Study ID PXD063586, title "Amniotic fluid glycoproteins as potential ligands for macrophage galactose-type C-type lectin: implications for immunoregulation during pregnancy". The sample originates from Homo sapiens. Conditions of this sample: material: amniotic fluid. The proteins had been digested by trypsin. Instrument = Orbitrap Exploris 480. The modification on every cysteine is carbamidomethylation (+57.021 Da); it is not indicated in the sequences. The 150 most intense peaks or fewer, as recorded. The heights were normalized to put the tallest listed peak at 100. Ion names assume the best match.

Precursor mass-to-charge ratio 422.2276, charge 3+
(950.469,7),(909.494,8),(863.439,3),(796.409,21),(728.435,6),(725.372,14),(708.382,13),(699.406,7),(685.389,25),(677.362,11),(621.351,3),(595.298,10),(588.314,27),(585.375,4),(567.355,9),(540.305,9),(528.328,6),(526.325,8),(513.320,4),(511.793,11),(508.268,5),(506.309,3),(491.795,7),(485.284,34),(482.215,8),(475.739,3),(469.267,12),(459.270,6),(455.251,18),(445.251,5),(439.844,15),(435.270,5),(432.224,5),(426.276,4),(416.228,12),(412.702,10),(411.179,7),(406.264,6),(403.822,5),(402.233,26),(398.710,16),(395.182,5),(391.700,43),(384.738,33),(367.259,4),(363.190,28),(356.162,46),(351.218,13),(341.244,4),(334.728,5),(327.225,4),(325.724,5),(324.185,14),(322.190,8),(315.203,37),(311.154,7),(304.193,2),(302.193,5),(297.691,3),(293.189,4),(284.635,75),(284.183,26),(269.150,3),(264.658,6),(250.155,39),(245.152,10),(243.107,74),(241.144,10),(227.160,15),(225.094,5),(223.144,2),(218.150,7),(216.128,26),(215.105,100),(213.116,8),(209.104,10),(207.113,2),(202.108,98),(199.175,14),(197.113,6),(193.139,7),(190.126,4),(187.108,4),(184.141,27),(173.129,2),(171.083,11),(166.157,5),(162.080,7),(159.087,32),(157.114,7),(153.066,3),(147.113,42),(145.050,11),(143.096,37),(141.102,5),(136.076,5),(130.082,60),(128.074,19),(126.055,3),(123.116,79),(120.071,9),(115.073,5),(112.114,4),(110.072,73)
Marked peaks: 147.113: y1, 218.150: y2, 315.203: y3, 402.233: y4, 588.314: y5, 725.372: y6, 363.190: y6 2+, 796.409: y7, 398.710: y7 2+, 909.494: y8, 455.251: y8 2+, 511.793: y9 2+, 469.267: b4, 540.305: b5, 677.362: b6, 863.439: b7, 432.224: b7 2+, 950.469: b8, 475.739: b8 2+, 215.105: a2, 416.228: precursor-H2O 3+, 322.190: internal LAH, 395.182: internal AHW, 411.179: internal HWS, 435.270: internal ILAH, 482.215: internal AHWS, 508.268: internal LAHW, 110.072: imm H
Likeliest peptide: (+26)-SEILAHWSPAK
Confidence: high
Calculated mass: 1263.6612 Da | Error: -0.2 ppm | Share of listed intensity explained: 31% | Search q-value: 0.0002 | Protein's organism: Homo sapiens